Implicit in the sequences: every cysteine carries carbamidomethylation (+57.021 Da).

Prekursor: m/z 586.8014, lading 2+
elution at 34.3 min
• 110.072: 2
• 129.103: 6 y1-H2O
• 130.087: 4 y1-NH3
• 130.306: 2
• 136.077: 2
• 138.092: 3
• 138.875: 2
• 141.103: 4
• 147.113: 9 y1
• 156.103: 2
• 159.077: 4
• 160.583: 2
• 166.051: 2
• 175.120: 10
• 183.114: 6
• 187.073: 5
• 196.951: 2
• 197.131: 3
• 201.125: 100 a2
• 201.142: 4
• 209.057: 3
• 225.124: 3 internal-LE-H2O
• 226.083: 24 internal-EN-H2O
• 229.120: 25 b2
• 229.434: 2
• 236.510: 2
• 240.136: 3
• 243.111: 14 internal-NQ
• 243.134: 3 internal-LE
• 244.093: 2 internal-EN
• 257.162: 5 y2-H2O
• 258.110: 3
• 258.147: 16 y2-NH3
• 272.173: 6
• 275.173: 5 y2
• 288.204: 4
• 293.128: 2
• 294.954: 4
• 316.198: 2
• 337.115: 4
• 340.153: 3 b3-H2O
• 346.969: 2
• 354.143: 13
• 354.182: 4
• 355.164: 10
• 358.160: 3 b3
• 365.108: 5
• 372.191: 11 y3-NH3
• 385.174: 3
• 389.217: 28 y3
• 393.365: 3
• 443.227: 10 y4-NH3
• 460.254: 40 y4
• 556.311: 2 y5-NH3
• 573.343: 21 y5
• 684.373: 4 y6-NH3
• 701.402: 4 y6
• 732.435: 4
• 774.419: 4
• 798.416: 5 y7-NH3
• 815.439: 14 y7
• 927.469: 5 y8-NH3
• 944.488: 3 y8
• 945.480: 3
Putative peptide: DLENQLANQK (firm)
Chemical formula: C48H81N15O19
Theoretical neutral mass: 1171.5833 Da
Protein match: Matrilin-4 (MATN4, O95460)
Position in protein: 613-622
Protein's organism: Homo sapiens
Precursor neutral mass: 1171.588 Da
Residues whose order the peaks leave open: D1-L2

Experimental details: The sample originates from Homo sapiens. Precursor fragmentation: HCD.